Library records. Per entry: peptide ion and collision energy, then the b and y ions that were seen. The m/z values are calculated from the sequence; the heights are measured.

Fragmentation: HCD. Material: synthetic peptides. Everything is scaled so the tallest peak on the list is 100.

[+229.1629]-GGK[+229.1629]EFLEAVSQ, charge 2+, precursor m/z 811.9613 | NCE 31
147.076	4	y1
234.108	10	y2
333.177	1	y3
489.295	6	b5++
545.837	10	b6++
610.358	56	b7++
645.877	100	b8++
695.411	72	b9++
701.471	1	b3
738.927	31	b10++
830.514	3	b4
977.582	4	b5
1090.666	4	b6
1219.709	8	b7
1290.746	9	b8
1389.814	6	b9
1476.846	2	b10

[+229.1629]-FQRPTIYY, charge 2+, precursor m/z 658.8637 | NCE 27
182.081	15	y1
345.145	25	y2
377.239	14	b1
486.795	27	b6++
568.327	100	b7++
656.329	16	y5
661.398	29	b3
812.430	11	y6
940.489	18	y7
972.583	18	b6

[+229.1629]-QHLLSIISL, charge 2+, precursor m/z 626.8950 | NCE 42
110.071	2	imm. H
132.102	6	y1
219.134	15	y2
358.229	17	b1
361.232	22	b4++
404.748	34	b5++
495.288	100	b2
608.372	35	b3
721.456	14	b4
808.488	16	b5
921.572	2	b6

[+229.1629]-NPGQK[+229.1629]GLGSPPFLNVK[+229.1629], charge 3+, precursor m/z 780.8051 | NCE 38
344.213	100	b1
376.276	70	y1
441.266	3	b2
473.800	11	y6++
475.344	28	y2
492.306	13	b5++
498.287	6	b3
520.816	19	b6++
522.326	67	y7++
577.358	21	b7++
589.387	43	y3
605.869	29	b8++
626.346	8	b4
649.385	54	b9++
697.911	5	b10++
702.471	22	y4
746.438	1	b11++
819.972	10	b12++
849.540	10	y5
858.035	2	y12++
876.514	5	b13++
922.064	3	y13++
933.536	7	b14++
946.592	20	y6
950.575	2	y14++
983.070	2	b15++
983.604	5	b5
999.101	20	y15++
1040.625	3	b6
1043.645	27	y7
1130.677	3	y8
1153.709	2	b7
1187.699	5	y9
1210.731	4	b8
1297.763	7	b9
1357.804	3	y11

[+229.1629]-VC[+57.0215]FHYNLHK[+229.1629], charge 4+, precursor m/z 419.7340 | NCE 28
257.171	37	y2++
313.713	6	y3++
329.239	13	b1
347.533	14	y6+++
370.734	6	y4++
376.276	100	y1
387.202	29	b4++
396.556	2	y7+++
434.220	6	b8+++
449.899	3	y8+++
452.266	41	y5++
468.734	15	b5++
489.269	28	b2
513.335	27	y2
520.796	27	y6++
525.755	91	b6++
582.297	34	b7++
594.330	5	y7++
626.419	2	y3
636.338	20	b3
674.345	4	y8++
740.462	5	y4
773.397	5	b4
903.525	2	y5

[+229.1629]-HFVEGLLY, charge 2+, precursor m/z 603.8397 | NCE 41
182.081	19	y1
295.165	8	y2
367.229	76	b1
371.708	7	b4++
400.219	22	b5++
513.303	4	b7++
514.298	89	b2
613.366	34	b3
742.409	39	b4
799.430	100	b5
912.514	13	b6

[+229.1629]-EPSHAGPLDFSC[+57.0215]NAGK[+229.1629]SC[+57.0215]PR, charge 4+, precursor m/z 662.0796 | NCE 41
175.119	8	y1
272.172	7	y2
340.682	52	b4++
359.213	42	b1
376.200	12	b5++
404.711	25	b6++
432.202	3	y3
453.238	3	b7++
456.266	11	b2
467.261	3	y6++
502.779	4	y7++
519.234	6	y4
543.298	100	b3
559.801	6	y8++
567.293	11	b9++
639.816	9	y9++
640.827	5	b10++
680.357	18	b4
683.332	23	y10++
684.343	5	b11++
751.394	6	b5
756.866	37	y11++
808.415	8	b6
814.380	30	y12++
870.922	12	y13++
919.448	9	y14++
933.514	4	y6
947.959	17	y15++
983.477	8	y16++
1278.624	4	y9

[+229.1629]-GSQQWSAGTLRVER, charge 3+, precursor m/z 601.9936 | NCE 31
175.119	100	y1
280.169	3	y4++
287.192	9	b1
304.162	7	y2
336.711	6	y5++
374.224	20	b2
387.235	2	y6++
403.230	15	y3
415.746	7	y7++
451.264	9	y8++
494.780	9	y9++
502.282	58	b3
559.331	2	y4
587.820	10	y10++

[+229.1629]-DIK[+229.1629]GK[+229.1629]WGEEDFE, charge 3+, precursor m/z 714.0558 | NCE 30
148.060	27	y1
295.129	27	y2
345.197	100	b1
408.273	27	b3++
458.281	18	b2
841.943	9	y10++
866.006	9	b9++
898.485	55	y11++
923.519	45	b10++

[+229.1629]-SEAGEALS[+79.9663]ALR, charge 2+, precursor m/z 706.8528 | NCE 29
175.119	100	y1
288.203	16	y2
317.202	23	b1
359.240	40	y3
446.245	47	b2
517.282	17	b3
574.303	6	b4
703.346	55	b5
774.383	29	b6
887.467	11	b7

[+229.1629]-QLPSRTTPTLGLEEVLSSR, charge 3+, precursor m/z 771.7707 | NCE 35
175.119	67	y1
262.151	13	y2
349.183	11	y3
358.229	74	b1
406.253	16	b5++
456.777	9	b6++
462.267	17	y4
471.313	68	b2
507.301	9	b7++
561.336	43	y5
606.351	25	b9++
655.398	11	b4
662.893	16	b10++
690.378	36	y6
691.404	59	b11++
747.946	34	b12++
812.467	71	b13++
819.421	33	y7
876.988	100	b14++
922.000	43	y17++
926.523	33	b15++
932.505	16	y8
978.542	48	y18++
983.065	10	b16++
989.526	90	y9
1026.581	9	b17++
1102.610	40	y10
1203.658	26	y11
1300.711	65	y12
1401.758	14	y13
1502.806	23	y14

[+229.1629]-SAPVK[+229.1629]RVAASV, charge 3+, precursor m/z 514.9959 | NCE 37
118.086	23	y1
205.118	66	y2
276.155	7	y3
317.202	33	b1
388.239	100	b2
471.313	51	b5++
485.292	6	b3
549.363	7	b6++
578.374	51	y9++
584.361	14	b4
602.362	9	y6
613.893	37	y10++
634.416	9	b8++
713.451	4	b10++
1155.741	6	y9

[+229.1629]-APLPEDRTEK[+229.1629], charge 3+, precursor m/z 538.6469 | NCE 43
301.207	100	b1
376.276	40	y1
381.737	66	y4++
398.260	18	b2
439.251	56	y5++
504.787	7	b7++
505.318	23	y2
511.344	70	b3
552.298	22	y7++
555.311	1	b8++
606.366	32	y3
608.840	4	y8++
619.833	3	b9++
657.367	59	y9++
737.440	13	b5
762.467	2	y4
852.466	9	b6
877.494	1	y5
1103.589	9	y7